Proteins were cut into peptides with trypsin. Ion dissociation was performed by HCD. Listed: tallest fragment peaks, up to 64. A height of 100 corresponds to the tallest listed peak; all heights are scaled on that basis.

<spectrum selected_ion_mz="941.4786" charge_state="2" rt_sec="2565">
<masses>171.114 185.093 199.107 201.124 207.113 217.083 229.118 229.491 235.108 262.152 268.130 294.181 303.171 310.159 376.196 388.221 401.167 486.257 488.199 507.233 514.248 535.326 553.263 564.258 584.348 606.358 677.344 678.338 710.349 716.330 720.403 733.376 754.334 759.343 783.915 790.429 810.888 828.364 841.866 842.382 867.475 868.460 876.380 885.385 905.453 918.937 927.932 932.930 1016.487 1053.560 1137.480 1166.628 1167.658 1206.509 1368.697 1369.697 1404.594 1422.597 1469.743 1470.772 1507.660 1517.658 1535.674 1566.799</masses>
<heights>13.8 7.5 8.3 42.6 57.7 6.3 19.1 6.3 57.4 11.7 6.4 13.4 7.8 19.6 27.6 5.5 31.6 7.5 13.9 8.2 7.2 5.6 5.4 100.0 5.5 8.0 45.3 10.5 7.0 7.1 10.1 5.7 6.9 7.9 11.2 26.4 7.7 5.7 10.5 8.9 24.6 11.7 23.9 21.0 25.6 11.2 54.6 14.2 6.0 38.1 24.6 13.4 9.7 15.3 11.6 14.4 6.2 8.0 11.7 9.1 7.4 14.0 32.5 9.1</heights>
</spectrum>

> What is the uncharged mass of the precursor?
1880.943 Da, the result of (m/z minus 1.00728) times 2.

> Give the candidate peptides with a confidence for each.
DISPTSDIWFNAQLFK, 0.99

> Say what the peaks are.
y_2 = 294.181 | y_4 = 535.326 | y_5 = 606.358 | y_6 = 720.403 | y_7 = 867.475 | y_8 = 1053.560 | y_9 = 1166.628 | y_11 = 1368.697 | y_12 = 1469.743 | y_13 = 1566.799 | b_2 = 229.118 | b_5 = 514.248 | a_2 = 201.124 | a_5 = 486.257 | int. PTSD = 401.167 | y_11 isotope = 1369.697

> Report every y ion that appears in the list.
y2, y4, y5, y6, y7, y8, y9, y11, y12 and y13.